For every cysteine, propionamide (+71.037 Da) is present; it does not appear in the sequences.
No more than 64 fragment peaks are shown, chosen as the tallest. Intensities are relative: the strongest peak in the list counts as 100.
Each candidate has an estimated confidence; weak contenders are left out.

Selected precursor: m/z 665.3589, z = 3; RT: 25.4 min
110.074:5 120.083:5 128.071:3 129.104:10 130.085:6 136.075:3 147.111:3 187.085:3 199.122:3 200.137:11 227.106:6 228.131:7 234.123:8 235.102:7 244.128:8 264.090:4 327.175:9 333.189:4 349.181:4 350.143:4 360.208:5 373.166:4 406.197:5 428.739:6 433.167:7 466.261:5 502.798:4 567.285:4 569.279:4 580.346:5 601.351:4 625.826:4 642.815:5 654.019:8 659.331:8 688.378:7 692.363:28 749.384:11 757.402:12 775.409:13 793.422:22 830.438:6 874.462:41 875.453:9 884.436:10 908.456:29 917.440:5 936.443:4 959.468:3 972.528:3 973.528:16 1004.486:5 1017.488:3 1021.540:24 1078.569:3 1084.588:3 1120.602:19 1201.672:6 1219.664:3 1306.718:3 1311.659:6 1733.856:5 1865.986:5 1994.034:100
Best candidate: KNLANFSVVLDTPEYKR
Probability: 99%
Modifications: none
Precursor error: -4.2 ppm
Share of listed intensity explained: 42%
Backbone bonds with an ion: 8 of 16
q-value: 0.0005
Protein match: Nebulin (NEB, A0A8C4F3W3)
Protein's organism: Dicentrarchus labrax
Observed mass: 1993.055 Da
Order not shown by the fragments: N2-F6, P13-R17
Peaks accounted for: 120.083 immonium F, 136.075 immonium Y, 428.739 b8-H2O(2+), 688.378 b6, 692.363 y5, 757.402 b7-H2O, 775.409 b7, 793.422 y6, 874.462 b8, 908.456 y7, 973.528 b9, 1004.486 y8-NH3, 1021.540 y8, 1120.602 y9, 1201.672 b11, 1219.664 y10, 1306.718 y11, 1865.986 y16

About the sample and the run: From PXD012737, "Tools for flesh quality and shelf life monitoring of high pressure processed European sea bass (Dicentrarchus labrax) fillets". The sample analysed here came from Dicentrarchus labrax. Sample details: run type: pooled QC. The proteins underwent trypsin digestion. The data come from TripleTOF 5600.